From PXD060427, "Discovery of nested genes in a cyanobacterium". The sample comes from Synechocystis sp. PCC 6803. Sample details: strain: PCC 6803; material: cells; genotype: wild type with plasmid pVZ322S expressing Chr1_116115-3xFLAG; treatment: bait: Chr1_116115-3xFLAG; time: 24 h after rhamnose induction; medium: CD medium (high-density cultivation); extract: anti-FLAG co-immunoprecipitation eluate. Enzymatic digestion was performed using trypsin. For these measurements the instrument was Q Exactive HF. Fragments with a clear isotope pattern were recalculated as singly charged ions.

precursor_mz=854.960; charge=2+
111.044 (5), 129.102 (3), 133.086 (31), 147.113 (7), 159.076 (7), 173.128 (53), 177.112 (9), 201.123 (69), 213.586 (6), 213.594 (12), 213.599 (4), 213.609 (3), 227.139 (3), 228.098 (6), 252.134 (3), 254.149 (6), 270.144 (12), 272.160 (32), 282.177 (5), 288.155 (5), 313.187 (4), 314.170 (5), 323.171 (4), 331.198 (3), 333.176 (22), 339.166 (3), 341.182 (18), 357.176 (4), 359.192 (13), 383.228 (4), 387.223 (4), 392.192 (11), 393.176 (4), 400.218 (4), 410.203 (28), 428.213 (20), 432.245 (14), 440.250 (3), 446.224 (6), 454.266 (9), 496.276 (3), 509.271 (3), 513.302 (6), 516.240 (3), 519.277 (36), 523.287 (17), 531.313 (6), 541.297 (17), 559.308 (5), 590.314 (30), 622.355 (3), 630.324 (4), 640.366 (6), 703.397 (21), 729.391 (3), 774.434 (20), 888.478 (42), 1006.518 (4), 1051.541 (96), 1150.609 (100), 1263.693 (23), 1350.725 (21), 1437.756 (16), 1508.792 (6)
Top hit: SLASSIVYNALASVGEK
Posterior probability: 0.99
Runners-up: n/a
Mods: none
Elemental formula: C75H125N19O26
Matched intensity: 78%
Cleavages seen: 14 of 16
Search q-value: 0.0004
Organism: Synechocystis sp.
Order not shown by the fragments: S1-L2, G15-E16
Assigned peaks:
| m/z | ion |
|---|---|
| 129.10 | y1-H2O |
| 147.11 | y1 |
| 159.08 | internal AS |
| 173.13 | a2 |
| 201.12 | b2 |
| 254.15 | b3-H2O |
| 270.14 | internal SSI-H2O |
| 272.16 | b3 |
| 288.16 | internal SSI |
| 331.20 | a4 |
| 333.18 | y3 |
| 341.18 | b4-H2O |
| 359.19 | b4 |
| 387.22 | internal SSIV |
| 428.21 | b5-H2O |
| 432.25 | y4 |
| 446.22 | b5 |
| 519.28 | y5 |
| 531.31 | a6 |
| 541.30 | b6-H2O |
| 559.31 | b6 |
| 590.31 | y6 |
| 640.37 | b7-H2O |
| 703.40 | y7 |
| 774.43 | y8 |
| 888.48 | y9 |
| 1006.52 | b10 |
| 1051.54 | y10 |
| 1150.61 | y11 |
| 1263.69 | y12 |
| 1350.73 | y13 |
| 1437.76 | y14 |
| 1508.79 | y15 |